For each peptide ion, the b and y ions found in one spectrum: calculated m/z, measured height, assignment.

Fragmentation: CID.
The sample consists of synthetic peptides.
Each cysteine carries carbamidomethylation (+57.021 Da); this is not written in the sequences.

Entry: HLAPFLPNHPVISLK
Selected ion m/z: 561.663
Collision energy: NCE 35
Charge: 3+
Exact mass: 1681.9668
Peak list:
174.118;1 [y3++]
210.124;1 [b4++]
251.150;320 [b2]
260.197;17 [y2]
280.194;5 [y5++]
283.658;4 [b5++]
322.187;106 [b3]
328.721;31 [y6++]
340.200;10 [b6++]
347.229;50 [y3]
388.726;22 [b7++]
397.250;68 [y7++]
419.240;10 [b4]
445.748;12 [b8++]
454.272;27 [y8++]
460.313;30 [y4]
502.798;292 [y9++]
514.277;103 [b9++]
566.309;71 [b5]
612.338;27 [b11++]
632.874;32 [y11++]
656.434;417 [y6]
668.880;57 [b12++]
679.393;325 [b6]
681.401;539 [y12++]
712.396;196 [b13++]
716.919;1000 [y13++]
768.938;104 [b14++]
773.461;164 [y14++]
776.445;12 [b7]
793.493;87 [y7]
890.488;84 [b8]
907.536;37 [y8]
1004.589;263 [y9]
1027.547;12 [b9]
1117.673;17 [y10]
1124.600;1 [b10]
1264.741;8 [y11]
1361.794;1 [y12]

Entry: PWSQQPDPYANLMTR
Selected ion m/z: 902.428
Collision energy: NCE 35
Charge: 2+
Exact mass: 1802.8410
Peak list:
276.167;12 [y2]
284.139;44 [b2]
371.171;29 [b3]
407.207;17 [y3]
483.247;9 [y8++]
499.230;39 [b4]
520.291;24 [y4]
589.287;17 [y10++]
627.289;259 [b5]
634.334;59 [y5]
653.316;14 [y11++]
705.371;74 [y6]
717.346;22 [y12++]
724.341;121 [b6]
839.368;299 [b7]
853.901;44 [y14++]
868.435;15 [y7]
965.487;638 [y8]
1080.514;49 [y9]
1099.484;46 [b9]
1170.521;24 [b10]
1177.567;1000 [y10]
1284.564;14 [b11]
1305.626;99 [y11]
1397.648;11 [b12]
1433.684;25 [y12]
1520.716;154 [y13]
1528.689;10 [b13]
1629.737;26 [b14]
1706.796;3 [y14]

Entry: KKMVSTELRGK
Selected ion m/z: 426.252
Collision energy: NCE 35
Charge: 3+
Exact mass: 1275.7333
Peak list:
129.102;143 [b2++]
147.113;18 [y1]
204.134;18 [y2]
237.163;131 [y4++]
244.157;13 [b4++]
257.197;20 [b2]
287.673;8 [b5++]
301.685;36 [y5++]
338.197;15 [b6++]
352.208;126 [y6++]
360.235;66 [y3]
388.238;55 [b3]
395.725;110 [y7++]
402.718;135 [b7++]
445.259;69 [y8++]
459.260;18 [b8++]
473.319;211 [y4]
487.306;50 [b4]
510.779;570 [y9++]
537.310;42 [b9++]
565.821;139 [b10++]
574.338;49 [b5]
574.826;1000 [y10++]
602.362;166 [y5]
675.386;14 [b6]
703.410;80 [y6]
790.442;92 [y7]
804.428;27 [b7]
889.510;37 [y8]
1020.551;28 [y9]

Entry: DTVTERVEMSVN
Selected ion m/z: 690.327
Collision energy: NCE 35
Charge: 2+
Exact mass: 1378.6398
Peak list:
217.082;10 [b2]
232.129;26 [y2]
316.150;23 [b3]
319.161;74 [y3]
351.674;8 [b6++]
401.209;22 [b7++]
417.198;24 [b4]
450.202;104 [y4]
465.730;21 [b8++]
482.232;34 [y8++]
531.250;44 [b9++]
532.756;46 [y9++]
546.241;58 [b5]
574.766;367 [b10++]
579.244;94 [y5]
582.290;60 [y10++]
624.300;555 [b11++]
632.814;1000 [y11++]
678.313;235 [y6]
702.342;49 [b6]
801.410;186 [b7]
834.414;110 [y7]
930.453;224 [b8]
963.456;40 [y8]
1061.493;324 [b9]
1064.504;48 [y9]
1148.525;131 [b10]
1163.573;11 [y10]
1247.594;157 [b11]
1264.620;3 [y11]

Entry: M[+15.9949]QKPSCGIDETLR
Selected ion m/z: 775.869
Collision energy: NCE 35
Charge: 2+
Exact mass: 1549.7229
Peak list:
276.101;83 [b2]
288.203;8 [y2]
374.659;2 [b6++]
389.251;40 [y3]
402.217;4 [y7++]
403.170;3 [b7++]
404.196;55 [b3]
482.232;5 [y8++]
501.249;13 [b4]
517.226;6 [b9++]
518.293;176 [y4]
525.748;3 [y9++]
574.274;82 [y10++]
588.281;15 [b5]
632.271;7 [b11++]
633.320;58 [y5]
638.322;217 [y11++]
702.351;10 [y12++]
746.404;24 [y6]
748.312;21 [b6]
803.426;49 [y7]
805.333;2 [b7]
918.417;15 [b8]
963.456;33 [y8]
1033.444;108 [b9]
1050.488;39 [y9]
1147.541;1000 [y10]
1162.487;18 [b10]
1263.534;3 [b11]
1275.636;57 [y11]
1376.618;13 [b12]
1403.695;1 [y12]

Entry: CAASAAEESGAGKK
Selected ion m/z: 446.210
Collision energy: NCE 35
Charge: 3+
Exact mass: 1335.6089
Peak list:
138.108;7 [y2++]
147.113;28 [y1]
202.137;22 [y4++]
232.075;101 [b2]
274.164;112 [y6++]
275.208;40 [y2]
303.112;140 [b3]
332.229;67 [y3]
338.685;60 [y7++]
390.144;75 [b4]
403.206;321 [y8++]
403.266;321 [y4]
438.725;220 [y9++]
460.288;125 [y5]
461.181;123 [b5]
474.243;256 [y10++]
517.759;731 [y11++]
532.218;92 [b6]
547.320;245 [y6]
553.278;1000 [y12++]
588.796;355 [y13++]
595.759;57 [b13++]
661.261;46 [b7]
676.362;78 [y7]
790.304;26 [b8]
805.405;31 [y8]
876.442;10 [y9]
877.336;4 [b9]
934.357;1 [b10]
947.479;2 [y10]
1005.394;4 [b11]
1034.511;4 [y11]

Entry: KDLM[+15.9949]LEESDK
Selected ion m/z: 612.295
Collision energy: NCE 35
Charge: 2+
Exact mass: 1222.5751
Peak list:
244.129;107 [b2]
262.140;72 [y2]
309.170;2 [b5++]
349.172;390 [y3]
357.213;94 [b3]
438.213;8 [b7++]
478.214;352 [y4]
481.729;1 [b8++]
490.734;45 [y8++]
504.249;42 [b4]
539.242;27 [b9++]
607.257;26 [y5]
617.333;26 [b5]
720.341;311 [y6]
746.375;258 [b6]
867.376;202 [y7]
875.418;340 [b7]
962.450;104 [b8]
980.461;443 [y8]
1077.477;529 [b9]
1095.487;1000 [y9]

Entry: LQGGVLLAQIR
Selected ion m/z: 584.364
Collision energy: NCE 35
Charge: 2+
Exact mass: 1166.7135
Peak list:
175.119;21 [y1]
242.150;235 [b2]
288.203;74 [y2]
299.171;64 [b3]
356.193;22 [b4]
357.237;3 [y6++]
416.262;186 [y3]
455.261;175 [b5]
463.793;5 [y9++]
487.299;448 [y4]
527.822;116 [y10++]
568.345;136 [b6]
600.383;357 [y5]
681.429;170 [b7]
713.467;672 [y6]
752.466;86 [b8]
812.535;70 [y7]
869.557;79 [y8]
880.525;55 [b9]
926.578;1000 [y9]
993.609;67 [b10]
1054.637;3 [y10]